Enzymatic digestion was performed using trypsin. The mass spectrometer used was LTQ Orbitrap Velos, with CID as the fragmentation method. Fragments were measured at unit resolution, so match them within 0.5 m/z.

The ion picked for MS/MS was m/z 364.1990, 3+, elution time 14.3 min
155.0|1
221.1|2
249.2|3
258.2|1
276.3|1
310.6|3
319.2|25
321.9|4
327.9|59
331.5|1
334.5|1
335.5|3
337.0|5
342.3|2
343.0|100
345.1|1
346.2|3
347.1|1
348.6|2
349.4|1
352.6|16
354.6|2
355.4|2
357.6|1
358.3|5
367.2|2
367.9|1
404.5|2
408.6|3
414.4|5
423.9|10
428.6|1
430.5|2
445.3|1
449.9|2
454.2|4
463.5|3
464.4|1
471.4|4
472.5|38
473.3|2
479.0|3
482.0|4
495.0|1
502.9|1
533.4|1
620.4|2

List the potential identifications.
{"M[Oxidation]PLLSEKEK": "almost certain, 99%"}

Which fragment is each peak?
404.5: y3 +KEK | 423.9: y7^2+ | 472.5: y8^2+ +P | 471.4: b4

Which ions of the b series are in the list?
b4.

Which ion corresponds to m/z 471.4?
m/z 471.4, ion b4, the first 4 residues (MPLL), charge 1+.

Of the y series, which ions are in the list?
y3, y7 and y8.

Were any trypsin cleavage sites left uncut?
The sequence shows 1: after K7.